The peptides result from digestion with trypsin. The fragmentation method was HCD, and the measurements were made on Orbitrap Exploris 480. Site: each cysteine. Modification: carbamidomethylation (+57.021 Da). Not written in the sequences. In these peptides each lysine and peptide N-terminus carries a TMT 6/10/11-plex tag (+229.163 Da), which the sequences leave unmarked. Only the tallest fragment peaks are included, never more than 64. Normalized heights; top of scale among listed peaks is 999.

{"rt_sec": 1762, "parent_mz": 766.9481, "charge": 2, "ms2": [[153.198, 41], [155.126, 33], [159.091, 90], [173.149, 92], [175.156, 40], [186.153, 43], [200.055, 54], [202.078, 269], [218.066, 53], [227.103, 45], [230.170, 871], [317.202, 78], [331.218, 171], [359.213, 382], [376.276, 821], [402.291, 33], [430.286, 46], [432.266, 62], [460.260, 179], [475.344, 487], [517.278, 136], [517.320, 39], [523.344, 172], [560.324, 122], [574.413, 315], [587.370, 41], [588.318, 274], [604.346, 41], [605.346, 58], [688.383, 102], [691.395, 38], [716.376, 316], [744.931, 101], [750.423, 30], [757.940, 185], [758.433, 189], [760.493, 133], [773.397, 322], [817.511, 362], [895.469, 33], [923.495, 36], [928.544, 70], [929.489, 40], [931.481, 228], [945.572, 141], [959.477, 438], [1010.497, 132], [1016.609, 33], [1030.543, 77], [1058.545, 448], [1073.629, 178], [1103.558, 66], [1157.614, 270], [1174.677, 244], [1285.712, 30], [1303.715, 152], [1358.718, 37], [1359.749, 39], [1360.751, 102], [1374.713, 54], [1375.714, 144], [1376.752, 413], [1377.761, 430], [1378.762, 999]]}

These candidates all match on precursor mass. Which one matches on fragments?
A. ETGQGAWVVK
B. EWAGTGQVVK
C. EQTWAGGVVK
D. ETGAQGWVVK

D, that is, ETGAQGWVVK.

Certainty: firm, 99%
Explained peaks:
tag ion: 230.170
y1: 376.276
y2: 475.344
b8: 1058.545
b7: 959.477
b1: 359.213
y5: 817.511
b6: 773.397
b5: 716.376
y3: 574.413
b4: 588.318
b9: 1157.614
y9: 1174.677
a7: 931.481
prec-NH3++: 758.433
prec-H2O++: 757.940
b2: 460.260
y8: 1073.629
a1: 331.218
y6: 945.572
b3: 517.278
y4: 760.493
a4: 560.324
a5: 688.383
imm. W: 159.091
y6-NH3: 928.544
a2: 432.266
y7: 1016.609